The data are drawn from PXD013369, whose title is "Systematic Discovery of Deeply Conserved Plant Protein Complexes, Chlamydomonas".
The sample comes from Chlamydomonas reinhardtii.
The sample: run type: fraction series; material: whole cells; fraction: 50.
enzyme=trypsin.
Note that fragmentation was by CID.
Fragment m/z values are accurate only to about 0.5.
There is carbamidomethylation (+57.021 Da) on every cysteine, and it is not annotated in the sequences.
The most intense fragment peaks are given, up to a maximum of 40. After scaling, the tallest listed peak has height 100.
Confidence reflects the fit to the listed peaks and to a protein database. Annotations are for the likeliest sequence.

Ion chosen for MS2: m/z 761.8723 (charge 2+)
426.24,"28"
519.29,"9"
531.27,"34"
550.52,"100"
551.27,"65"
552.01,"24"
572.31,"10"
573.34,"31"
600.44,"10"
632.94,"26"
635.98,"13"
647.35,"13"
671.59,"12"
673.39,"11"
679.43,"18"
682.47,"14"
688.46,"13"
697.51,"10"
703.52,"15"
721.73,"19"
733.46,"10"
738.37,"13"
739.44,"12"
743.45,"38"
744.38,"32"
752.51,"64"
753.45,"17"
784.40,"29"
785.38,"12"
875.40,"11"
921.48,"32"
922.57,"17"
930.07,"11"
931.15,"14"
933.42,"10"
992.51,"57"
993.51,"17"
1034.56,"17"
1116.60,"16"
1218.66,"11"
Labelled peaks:
| m/z | ion |
|---|---|
| 531.27 | y5 |
| 992.51 | b8 |
| 1218.66 | b10 |
| 784.40 | y7-H2O |
| 752.51 | precursor-H2O^2 |
| 785.38 | y7-H2O M+1 |
| 993.51 | b8 M+1 |
Possible sequences:
#1 LVDEYTRDPETGK [0.90]
PTMs: none; Share of listed intensity explained: 25%; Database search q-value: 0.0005; From protein: Arginine deiminase (CHLRE_08g360350v5, A0A2K3DGF0); Residues: 306-318; Protein's organism: Chlamydomonas reinhardtii; Precursor neutral mass: 1521.730 Da